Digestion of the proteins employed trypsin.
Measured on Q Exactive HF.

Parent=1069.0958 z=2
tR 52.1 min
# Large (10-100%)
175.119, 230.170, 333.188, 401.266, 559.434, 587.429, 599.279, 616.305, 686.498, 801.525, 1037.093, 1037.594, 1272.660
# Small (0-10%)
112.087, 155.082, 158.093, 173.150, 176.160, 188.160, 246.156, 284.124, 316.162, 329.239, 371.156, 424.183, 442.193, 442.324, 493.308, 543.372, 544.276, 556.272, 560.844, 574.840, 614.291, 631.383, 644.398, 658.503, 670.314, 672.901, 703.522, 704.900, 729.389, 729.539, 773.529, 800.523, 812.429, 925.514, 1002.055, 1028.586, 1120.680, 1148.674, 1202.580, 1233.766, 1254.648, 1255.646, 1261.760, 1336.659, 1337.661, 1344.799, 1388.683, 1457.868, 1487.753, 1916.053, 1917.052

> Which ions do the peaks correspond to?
{"801.525": "b3", "1272.660": "y12-64", "1037.594": "prec-64^2 iso1", "230.170": "intact tag", "587.429": "b1", "1037.093": "prec-64^2", "175.119": "y1", "616.305": "y6", "559.434": "a1", "333.188": "y3", "599.279": "y6-17", "686.498": "b2", "658.503": "a2", "1120.680": "a6", "631.383": "b7^2", "284.124": "int. PGE", "729.389": "y7", "1261.760": "b7", "1148.674": "b6", "1344.799": "b8-64", "1337.661": "y12 iso1", "246.156": "y2", "1336.659": "y12", "812.429": "y8-64", "371.156": "int. PGES", "158.093": "y1-17", "773.529": "a3", "155.082": "int. PG", "112.087": "R-17 immonium", "704.900": "b8^2", "316.162": "y3-17", "925.514": "y9-64", "1233.766": "a7", "442.193": "int. PGESA"}

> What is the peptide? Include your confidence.
(+229.16)-K(+229.16)VDPSYLM(+15.99)LPGESAR
Match confidence: 99%

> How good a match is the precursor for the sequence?
Error in ppm: +5.4 (calculated m/z 1069.0900).

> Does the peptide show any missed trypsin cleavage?
The enzyme failed to cut after K1, giving a count of 1.

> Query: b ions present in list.
b1, b2, b3, b6, b7 and b8.

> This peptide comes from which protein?
Titin (Ttn, A2ASS6), residues 4630 to 4644.